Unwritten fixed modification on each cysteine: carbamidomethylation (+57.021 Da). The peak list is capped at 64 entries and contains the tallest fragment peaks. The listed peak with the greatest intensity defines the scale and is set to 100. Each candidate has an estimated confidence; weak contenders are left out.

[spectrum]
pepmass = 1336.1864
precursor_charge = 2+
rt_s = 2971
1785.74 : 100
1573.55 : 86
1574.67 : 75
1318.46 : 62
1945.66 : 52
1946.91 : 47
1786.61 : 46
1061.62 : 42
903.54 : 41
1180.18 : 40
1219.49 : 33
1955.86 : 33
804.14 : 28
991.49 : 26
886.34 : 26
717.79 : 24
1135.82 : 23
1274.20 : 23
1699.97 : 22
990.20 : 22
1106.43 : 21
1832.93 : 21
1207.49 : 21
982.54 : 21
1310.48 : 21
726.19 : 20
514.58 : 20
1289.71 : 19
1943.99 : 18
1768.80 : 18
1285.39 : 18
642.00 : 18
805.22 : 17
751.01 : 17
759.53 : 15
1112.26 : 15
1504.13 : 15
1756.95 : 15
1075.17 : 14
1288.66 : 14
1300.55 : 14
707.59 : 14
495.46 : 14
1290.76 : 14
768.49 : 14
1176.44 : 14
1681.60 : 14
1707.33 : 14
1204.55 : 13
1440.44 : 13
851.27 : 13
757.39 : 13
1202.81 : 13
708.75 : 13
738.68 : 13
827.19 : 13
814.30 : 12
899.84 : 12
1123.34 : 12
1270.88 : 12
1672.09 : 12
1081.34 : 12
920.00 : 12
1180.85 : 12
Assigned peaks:
y7: 804.14
y8 +V: 903.54
y9 +S: 990.20
y10 +A: 1061.62
y12 +SA: 1219.49
y15 +LQL: 1573.55
y17 +PD: 1785.74
y18 +C: 1945.66
y21 2+ +QTA: 1123.34
y22 2+ +L: 1180.18
b7: 726.19
b8 +C: 886.34
b16: 1681.60
b17 +S: 1768.80
b10-NH3: 1081.34
y7 iso1: 805.22
y15 iso1: 1574.67
y17 iso1: 1786.61
Top candidate: IQALQTACPDLQLSAASVGNCPTKK, high, 90%
Modified residues: only the fixed ones | Elemental formula: C112H191N33O38S2 | Mass error: +4.2 ppm | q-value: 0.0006 | From protein: Pericentriolar material 1 protein (PCM1, Q15154) | Protein positions: 763-787 | Species: Homo sapiens | Neutral mass: 2670.358 Da

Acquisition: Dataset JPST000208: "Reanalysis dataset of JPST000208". The biological source of the sample is Homo sapiens. Sample details: material: cultured cells; health: colorectal cancer; mixed cell lines: SW480 (non-metastatic) and SW620 (metastatic). The digestion used trypsin. Note that the instrument was LTQ Orbitrap Velos. Low-resolution MS/MS; allow 0.5 m/z on fragment masses.